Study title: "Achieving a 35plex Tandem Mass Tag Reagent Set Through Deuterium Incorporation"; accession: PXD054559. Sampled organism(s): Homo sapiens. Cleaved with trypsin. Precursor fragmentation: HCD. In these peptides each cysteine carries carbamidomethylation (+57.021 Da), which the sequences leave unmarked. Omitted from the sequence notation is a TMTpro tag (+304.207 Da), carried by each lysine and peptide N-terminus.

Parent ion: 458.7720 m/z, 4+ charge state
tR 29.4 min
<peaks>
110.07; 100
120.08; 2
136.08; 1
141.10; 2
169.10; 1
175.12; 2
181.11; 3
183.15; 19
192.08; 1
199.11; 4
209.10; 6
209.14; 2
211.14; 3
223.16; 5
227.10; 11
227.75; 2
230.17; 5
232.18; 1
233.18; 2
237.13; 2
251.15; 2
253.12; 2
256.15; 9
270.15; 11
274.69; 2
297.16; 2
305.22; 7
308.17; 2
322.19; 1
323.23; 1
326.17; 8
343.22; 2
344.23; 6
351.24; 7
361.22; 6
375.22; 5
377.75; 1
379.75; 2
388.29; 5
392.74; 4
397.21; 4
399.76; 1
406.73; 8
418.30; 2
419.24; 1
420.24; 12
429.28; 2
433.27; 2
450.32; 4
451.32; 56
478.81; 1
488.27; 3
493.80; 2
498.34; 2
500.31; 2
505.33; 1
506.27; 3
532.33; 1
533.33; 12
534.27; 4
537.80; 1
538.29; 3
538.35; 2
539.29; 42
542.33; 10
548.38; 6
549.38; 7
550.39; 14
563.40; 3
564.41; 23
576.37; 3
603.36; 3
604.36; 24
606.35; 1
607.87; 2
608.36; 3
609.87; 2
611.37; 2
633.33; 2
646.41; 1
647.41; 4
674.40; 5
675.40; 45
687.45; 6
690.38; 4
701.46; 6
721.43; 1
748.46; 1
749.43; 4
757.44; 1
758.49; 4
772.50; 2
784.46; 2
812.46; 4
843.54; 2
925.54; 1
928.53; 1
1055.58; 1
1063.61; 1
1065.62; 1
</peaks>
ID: D[Dehydrated]HPLPEVAHVK
Probability: 45%
Precursor neutral mass: 1831.059 Da
Identified fragments:
y1 451.32
y2 550.39
y3 687.45
y3 2+ 344.23
y4 758.49
y4 2+ 379.75
y5 2+ 429.28
y6 2+ 493.80
y7 2+ 542.33
b2 539.29
b2 2+ 270.15
b4 749.43
b4 2+ 375.22
b6 2+ 488.27
b7 2+ 537.80
y7-H2O 2+ 533.33
a4 721.43
internal AH-CO 181.11
internal PL-CO 183.15
internal PE-CO 199.11
internal AH 209.10
internal HV-CO 209.14
internal PL 211.14
internal PE 227.10
internal HV 237.13
internal VAH 308.17
internal PEV 326.17
internal PEVA 397.21
internal PEVAH 534.27
internal PEVAHV 633.33
imm H 110.07
intact tag 305.22